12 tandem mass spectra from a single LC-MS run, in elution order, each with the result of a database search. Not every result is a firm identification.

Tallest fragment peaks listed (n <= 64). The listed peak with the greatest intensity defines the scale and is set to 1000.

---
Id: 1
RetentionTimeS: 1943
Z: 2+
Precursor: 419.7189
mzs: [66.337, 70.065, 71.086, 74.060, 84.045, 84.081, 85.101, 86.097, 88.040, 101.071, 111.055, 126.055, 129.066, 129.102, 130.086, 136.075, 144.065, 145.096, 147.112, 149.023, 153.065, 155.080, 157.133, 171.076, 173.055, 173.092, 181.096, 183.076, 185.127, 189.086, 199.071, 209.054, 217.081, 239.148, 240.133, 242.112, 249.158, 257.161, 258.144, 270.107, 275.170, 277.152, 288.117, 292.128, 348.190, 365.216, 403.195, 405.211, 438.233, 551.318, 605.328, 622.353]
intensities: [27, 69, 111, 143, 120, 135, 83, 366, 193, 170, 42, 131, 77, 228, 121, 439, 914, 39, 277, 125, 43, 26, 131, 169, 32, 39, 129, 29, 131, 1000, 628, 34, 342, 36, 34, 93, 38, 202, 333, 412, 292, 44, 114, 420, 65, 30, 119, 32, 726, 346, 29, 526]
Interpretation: DTAIYQK
Posterior probability: 99%
Lower-ranked matches: none
Modifications: none
Monoisotopic mass: 837.4232 Da
Error: +0.0 ppm
Neutral mass: 837.423 Da
Identified fragments: imm T (74.060); imm Q-NH3 (84.045); imm K-NH3 (84.081); imm L/I (86.097); a1+ (88.040); imm Q (101.071); y1-H2O+ (129.102); y1-NH3+ (130.086); imm Y (136.075); int TA-CO (145.096); y1+ (147.112); int TA-H2O (155.080); int AI-CO (157.133); int TA (173.092); int AI (185.127); a2+ (189.086); b2-H2O+ (199.071); b2+ (217.081); int IY-CO (249.158); y2-H2O+ (257.161); y2-NH3+ (258.144); b3-H2O+ (270.107); y2+ (275.170); int IY (277.152); b3+ (288.117); int YQ (292.128); int AIY (348.190); int IYQ (405.211); y3+ (438.233); y4+ (551.318); y5-NH3+ (605.328); y5+ (622.353)

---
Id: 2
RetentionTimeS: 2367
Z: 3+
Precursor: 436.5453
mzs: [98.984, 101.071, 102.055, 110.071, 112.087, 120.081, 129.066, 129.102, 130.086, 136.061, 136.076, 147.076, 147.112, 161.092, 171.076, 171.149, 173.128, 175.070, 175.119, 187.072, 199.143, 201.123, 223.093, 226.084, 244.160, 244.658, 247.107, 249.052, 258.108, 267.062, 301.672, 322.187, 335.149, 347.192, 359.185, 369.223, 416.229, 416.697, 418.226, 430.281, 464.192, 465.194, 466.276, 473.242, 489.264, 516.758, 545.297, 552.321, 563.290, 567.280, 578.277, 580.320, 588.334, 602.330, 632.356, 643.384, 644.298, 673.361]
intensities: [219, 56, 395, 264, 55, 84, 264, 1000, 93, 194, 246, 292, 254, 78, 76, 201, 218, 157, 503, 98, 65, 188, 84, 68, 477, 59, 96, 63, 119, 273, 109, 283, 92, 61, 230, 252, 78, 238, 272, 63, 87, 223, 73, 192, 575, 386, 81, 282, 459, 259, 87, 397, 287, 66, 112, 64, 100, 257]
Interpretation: SSTSIDDDVGRR
Posterior probability: 99%
Lower-ranked matches: none
Modifications: none
Monoisotopic mass: 1306.6113 Da
Error: +2.1 ppm
Neutral mass: 1306.614 Da
Identified fragments: imm R-NH3 (112.087); a2+ (147.076); b2+ (175.070); y1+ (175.119); y4++ (244.160); b3-H2O+ (258.108); y5++ (301.672); y6++ (359.185); y7++ (416.697); y8++ (473.242); y9++ (516.758); y10++ (567.280); y5+ (602.330)

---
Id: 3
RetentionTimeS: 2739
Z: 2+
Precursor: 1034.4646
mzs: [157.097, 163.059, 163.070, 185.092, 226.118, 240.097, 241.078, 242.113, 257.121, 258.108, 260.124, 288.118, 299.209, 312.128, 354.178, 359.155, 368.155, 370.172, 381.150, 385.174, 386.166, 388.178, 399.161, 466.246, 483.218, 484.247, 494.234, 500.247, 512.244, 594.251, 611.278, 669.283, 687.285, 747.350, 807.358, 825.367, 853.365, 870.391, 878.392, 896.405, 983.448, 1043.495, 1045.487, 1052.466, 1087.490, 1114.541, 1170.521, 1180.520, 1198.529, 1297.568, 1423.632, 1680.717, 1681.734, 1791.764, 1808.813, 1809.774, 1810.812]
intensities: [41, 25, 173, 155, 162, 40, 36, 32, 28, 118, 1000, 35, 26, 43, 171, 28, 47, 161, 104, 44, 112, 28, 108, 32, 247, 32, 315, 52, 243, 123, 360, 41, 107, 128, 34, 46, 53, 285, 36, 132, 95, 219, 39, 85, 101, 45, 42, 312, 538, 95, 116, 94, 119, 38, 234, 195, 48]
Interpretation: SSHSLPSEASSQPQQEQPSG
Posterior probability: 99%
Lower-ranked matches: none
Modifications: none
Monoisotopic mass: 2066.9141 Da
Error: +0.3 ppm
Taxon: Macaca mulatta
Neutral mass: 2066.915 Da
Identified fragments: int PS-CO (157.097); y2+ (163.070); int PS (185.092); int QP (226.118); y3-H2O+ (242.113); int QQ (257.121); y3+ (260.124); int SEA (288.118); b3+ (312.128); int QPQ (354.178); int QQE-H2O (368.155); y4-H2O+ (370.172); b4-H2O+ (381.150); int QQE (386.166); y4+ (388.178); b4+ (399.161); b10-H2O++ (483.218); a5+ (484.247); b5-H2O+ (494.234); b5+ (512.244); int PQQEQ (611.278); b8-H2O+ (807.358); b8+ (825.367); y8-NH3+ (853.365); y8+ (870.391); b9-H2O+ (878.392); b9+ (896.405); b10+ (983.448); b11-H2O+ (1052.466); b12-H2O+ (1180.520); b12+ (1198.529); b14+ (1423.632); b16+ (1680.717); b16+ 13C (1681.734); b17-NH3+ (1791.764); b17+ (1808.813)
Apparently also in the isolation window: AGETPSEEKKGEGDAATEQAAPQAPASSEEK (3+), giving b3+ (258.108); b4+ (359.155); y7+ (747.350); y10+ (1043.495)

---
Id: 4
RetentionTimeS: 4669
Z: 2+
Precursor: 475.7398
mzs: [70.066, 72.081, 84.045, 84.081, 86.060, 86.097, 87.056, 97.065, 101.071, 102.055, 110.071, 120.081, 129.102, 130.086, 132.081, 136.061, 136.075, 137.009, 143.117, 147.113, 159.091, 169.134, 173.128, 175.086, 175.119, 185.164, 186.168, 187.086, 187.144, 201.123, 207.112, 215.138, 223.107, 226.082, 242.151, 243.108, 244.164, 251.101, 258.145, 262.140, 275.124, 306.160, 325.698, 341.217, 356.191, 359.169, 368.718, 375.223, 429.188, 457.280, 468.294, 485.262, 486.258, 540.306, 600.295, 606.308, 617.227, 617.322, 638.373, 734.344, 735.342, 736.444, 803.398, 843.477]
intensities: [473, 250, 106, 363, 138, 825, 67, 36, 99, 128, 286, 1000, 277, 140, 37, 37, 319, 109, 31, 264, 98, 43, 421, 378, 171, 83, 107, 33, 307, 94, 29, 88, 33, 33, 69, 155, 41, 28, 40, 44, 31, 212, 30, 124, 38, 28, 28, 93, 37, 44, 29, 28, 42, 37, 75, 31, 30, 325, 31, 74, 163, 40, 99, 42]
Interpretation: FWNQLDK
Posterior probability: 99%
Lower-ranked matches: none
Modifications: none
Monoisotopic mass: 949.4658 Da
Error: -0.8 ppm
Neutral mass: 949.465 Da
Identified fragments: imm Q-NH3 (84.045); imm K-NH3 (84.081); imm L/I (86.097); imm N (87.056); imm Q (101.071); imm F (120.081); y1-H2O+ (129.102); y1-NH3+ (130.086); y1+ (147.113); imm W (159.091); y2+ (262.140); a2+ (306.160); int NQL (356.191); y3+ (375.223); int WNQ (429.188); y4-NH3+ (486.258); y5-NH3+ (600.295); y5+ (617.322); y6+ (803.398)

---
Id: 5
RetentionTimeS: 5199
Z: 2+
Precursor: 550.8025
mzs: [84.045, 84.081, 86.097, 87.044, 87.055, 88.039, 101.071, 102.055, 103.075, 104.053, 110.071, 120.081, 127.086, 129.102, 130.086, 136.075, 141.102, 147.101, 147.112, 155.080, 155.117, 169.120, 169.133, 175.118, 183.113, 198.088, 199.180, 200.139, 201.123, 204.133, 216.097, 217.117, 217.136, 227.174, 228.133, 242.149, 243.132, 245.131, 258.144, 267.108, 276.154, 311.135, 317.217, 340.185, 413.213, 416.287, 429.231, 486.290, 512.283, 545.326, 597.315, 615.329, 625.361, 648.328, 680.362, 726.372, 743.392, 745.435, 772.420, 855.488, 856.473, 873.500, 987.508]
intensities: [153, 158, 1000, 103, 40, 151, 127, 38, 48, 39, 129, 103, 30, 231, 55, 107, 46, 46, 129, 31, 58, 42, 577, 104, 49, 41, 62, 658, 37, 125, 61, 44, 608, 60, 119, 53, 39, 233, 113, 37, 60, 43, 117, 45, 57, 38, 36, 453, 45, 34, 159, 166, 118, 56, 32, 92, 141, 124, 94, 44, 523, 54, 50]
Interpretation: LMLQEPLEK
Posterior probability: 99%
Lower-ranked matches: none
Modifications: none
Monoisotopic mass: 1099.5947 Da
Error: -3.9 ppm
Neutral mass: 1099.590 Da
Identified fragments: imm E-H2O (84.045); imm K-NH3 (84.081); imm L/I (86.097); imm Q (101.071); imm E (102.055); imm M (104.053); y1-H2O+ (129.102); y1-NH3+ (130.086); y1+ (147.112); a2+ (217.136); int LQ (242.149); int LE (243.132); b2+ (245.131); y2-H2O+ (258.144); y2+ (276.154); int EPL (340.185); y4+ (486.290); y6+ (743.392); y7+ (856.473); y8+ (987.508)

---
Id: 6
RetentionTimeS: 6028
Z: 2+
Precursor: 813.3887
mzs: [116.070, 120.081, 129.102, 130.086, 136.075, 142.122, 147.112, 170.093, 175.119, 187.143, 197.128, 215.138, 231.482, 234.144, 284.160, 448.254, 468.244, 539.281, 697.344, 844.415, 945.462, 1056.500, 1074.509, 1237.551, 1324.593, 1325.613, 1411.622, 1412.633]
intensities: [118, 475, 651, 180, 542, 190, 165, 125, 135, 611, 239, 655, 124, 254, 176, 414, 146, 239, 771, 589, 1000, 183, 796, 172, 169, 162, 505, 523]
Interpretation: LTSSYETFSAASFSK
Posterior probability: 99%
Lower-ranked matches: none
Modifications: none
Monoisotopic mass: 1624.7621 Da
Error: +0.5 ppm
Neutral mass: 1624.763 Da
Identified fragments: imm F (120.081); y1-H2O+ (129.102); y1-NH3+ (130.086); imm Y (136.075); y1+ (147.112); a2+ (187.143); b2-H2O+ (197.128); b2+ (215.138); y2+ (234.144); b3-H2O+ (284.160); y4+ (468.244); y5+ (539.281); y7+ (697.344); y8+ (844.415); y9+ (945.462); y10-H2O+ (1056.500); y10+ (1074.509); y11+ (1237.551); y12+ (1324.593); y13+ (1411.622); y13+ 13C (1412.633)

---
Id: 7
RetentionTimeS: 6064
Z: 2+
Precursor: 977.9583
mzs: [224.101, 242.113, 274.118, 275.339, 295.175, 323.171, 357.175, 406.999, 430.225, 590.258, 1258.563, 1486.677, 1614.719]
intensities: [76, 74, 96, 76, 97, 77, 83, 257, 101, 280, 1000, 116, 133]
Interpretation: GPSVGAEVPDVDLEC(cam)PDAK
Posterior probability: 90%
Lower-ranked matches: none
Modifications: carbamidomethylation on C15
Monoisotopic mass: 1953.8990 Da
Error: +1.6 ppm
Taxon: Macaca mulatta
Neutral mass: 1953.902 Da
Identified fragments: b3-H2O+ (224.101); b3+ (242.113); b4-H2O+ (323.171); int VGAE (357.175); y4+ (430.225); y5+ (590.258); y11+ (1258.563); y13+ (1486.677); y15+ (1614.719)

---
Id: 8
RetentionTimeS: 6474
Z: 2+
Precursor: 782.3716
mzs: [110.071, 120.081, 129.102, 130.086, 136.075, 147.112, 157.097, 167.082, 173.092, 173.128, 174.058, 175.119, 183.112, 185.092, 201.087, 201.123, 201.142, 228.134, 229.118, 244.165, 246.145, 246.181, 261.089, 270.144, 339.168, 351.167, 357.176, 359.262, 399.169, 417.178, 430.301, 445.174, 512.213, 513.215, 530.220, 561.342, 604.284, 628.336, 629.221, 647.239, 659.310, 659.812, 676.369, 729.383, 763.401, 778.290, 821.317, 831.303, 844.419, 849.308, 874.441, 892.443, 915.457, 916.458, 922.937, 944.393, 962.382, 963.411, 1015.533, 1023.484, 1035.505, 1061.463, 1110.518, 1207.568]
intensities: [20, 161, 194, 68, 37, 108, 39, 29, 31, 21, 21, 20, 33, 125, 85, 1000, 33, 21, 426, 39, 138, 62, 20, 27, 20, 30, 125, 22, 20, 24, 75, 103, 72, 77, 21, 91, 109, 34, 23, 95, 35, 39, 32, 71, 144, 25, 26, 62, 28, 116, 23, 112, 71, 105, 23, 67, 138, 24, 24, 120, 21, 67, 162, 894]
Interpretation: DLQPSMESDMALVK
Posterior probability: 99%
Lower-ranked matches: none
Modifications: none
Monoisotopic mass: 1562.7320 Da
Error: -2.2 ppm
Taxon: Macaca mulatta
Neutral mass: 1562.729 Da
Identified fragments: y1-H2O+ (129.102); y1-NH3+ (130.086); y1+ (147.112); int PS-CO (157.097); int PS-H2O (167.082); int PS (185.092); a2+ (201.123); b2+ (229.118); y2+ (246.181); int ME (261.089); b3-H2O+ (339.168); b3+ (357.176); y3+ (359.262); y4+ (430.301); int PSME (445.174); y5+ (561.342); y11++ (604.284); y12-H2O++ (659.310); y12-H2O++ 13C (659.812); y6+ (676.369); y7+ (763.401); y8-H2O+ (874.441); y8+ (892.443); y9+ (1023.484); y10+ (1110.518); y11+ (1207.568)

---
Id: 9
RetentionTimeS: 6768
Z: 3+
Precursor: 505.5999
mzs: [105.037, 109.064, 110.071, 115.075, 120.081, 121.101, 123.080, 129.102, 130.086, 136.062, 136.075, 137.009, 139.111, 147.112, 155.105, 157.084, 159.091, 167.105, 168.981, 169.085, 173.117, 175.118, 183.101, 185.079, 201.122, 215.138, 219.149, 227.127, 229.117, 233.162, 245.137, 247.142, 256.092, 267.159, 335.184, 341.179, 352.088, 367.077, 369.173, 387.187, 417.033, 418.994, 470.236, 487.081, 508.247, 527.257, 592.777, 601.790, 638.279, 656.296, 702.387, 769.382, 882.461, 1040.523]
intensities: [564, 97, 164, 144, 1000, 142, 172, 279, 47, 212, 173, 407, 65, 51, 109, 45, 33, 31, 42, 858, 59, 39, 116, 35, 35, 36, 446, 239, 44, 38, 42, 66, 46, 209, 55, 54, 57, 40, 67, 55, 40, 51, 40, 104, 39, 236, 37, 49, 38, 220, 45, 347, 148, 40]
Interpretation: FVLDSAILEGGHEK
Posterior probability: 99%
Lower-ranked matches: none
Modifications: none
Monoisotopic mass: 1513.7777 Da
Error: +0.1 ppm
Neutral mass: 1513.778 Da
Identified fragments: imm H (110.071); imm F (120.081); y1-H2O+ (129.102); y1-NH3+ (130.086); y1+ (147.112); a2+ (219.149); b2+ (247.142); int LDSA (387.187); y4+ (470.236); y5+ (527.257); y6-H2O+ (638.279); y6+ (656.296); y7+ (769.382); y8+ (882.461); y10+ (1040.523)

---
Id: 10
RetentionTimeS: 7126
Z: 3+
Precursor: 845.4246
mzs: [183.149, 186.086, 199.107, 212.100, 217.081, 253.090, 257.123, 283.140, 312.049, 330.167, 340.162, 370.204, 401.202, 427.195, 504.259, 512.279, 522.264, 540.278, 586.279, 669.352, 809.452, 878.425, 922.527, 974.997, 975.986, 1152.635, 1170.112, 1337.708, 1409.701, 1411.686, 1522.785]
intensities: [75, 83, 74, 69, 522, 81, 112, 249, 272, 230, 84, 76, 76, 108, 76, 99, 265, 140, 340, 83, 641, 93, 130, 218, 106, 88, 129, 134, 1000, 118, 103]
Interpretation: SEIANAPGGAGSLPC(cam)TELPHDLSLK
Posterior probability: 90%
Lower-ranked matches: none
Modifications: carbamidomethylation on C15
Monoisotopic mass: 2533.2483 Da
Error: +1.5 ppm
Neutral mass: 2533.252 Da
Identified fragments: int AN (186.086); b2+ (217.081); int HD (253.090); int ANA (257.123); int NAP (283.140); b3+ (330.167); int NAPG (340.162); int IANA (370.204); b4+ (401.202); int PGGAGS (427.195); b6+ (586.279); y7+ (809.452); y8+ (922.527); y19++ (974.997); y10+ (1152.635); y12+ (1409.701); y13+ (1522.785)

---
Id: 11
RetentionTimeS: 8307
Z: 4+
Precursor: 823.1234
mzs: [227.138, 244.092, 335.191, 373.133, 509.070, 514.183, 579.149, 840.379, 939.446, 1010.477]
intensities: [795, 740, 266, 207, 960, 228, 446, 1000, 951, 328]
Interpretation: DQEPTTDM(ox)SKQDSFPVSLEQAVTDSAMTSK
Posterior probability: 60%
Lower-ranked matches: none
Neutral mass: 3288.464 Da
Identified fragments: b2+ (244.092); y3+ (335.191); b3+ (373.133); y8+ (840.379); y9+ (939.446); y10+ (1010.477)

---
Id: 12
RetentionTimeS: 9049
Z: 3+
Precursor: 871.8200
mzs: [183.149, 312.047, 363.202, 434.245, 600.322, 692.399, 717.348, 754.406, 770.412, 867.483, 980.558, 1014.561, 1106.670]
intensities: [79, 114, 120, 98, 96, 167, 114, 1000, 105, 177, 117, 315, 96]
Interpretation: LLAPPEAPGPAPPPAAWIIPGPTTGPK
Posterior probability: 60%
Lower-ranked matches: none
Neutral mass: 2612.438 Da
Identified fragments: int PAPP (363.202); y9++ (434.245); y6+ (600.322); b7+ (692.399); y8+ (754.406); y9+ (867.483); y10+ (980.558); b11+ (1014.561)

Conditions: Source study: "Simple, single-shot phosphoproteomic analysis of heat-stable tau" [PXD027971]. The study covers Macaca mulatta and Rattus norvegicus. The study develops an antibody-free, single-shot LC-MS/MS method to profile phosphorylation across the whole heat-stable tau protein, first in young versus aged rat frontal cortex and then in rhesus macaque prefrontal cortex. Macaques of different ages, young (<18 years) and aged (>18 years), including an aged animal with known low tau phosphorylation, were analysed. Each sample was run as total lysate and after TiO2 phosphopeptide enrichment, using either DTT or TCEP reduction. Conditions of this sample: material: dorsolateral prefrontal cortex; time: 7 years of age; age group: young; extract: heat-stable fraction, total lysate (unenriched). The digesting enzyme was trypsin. These spectra were measured on Q Exactive.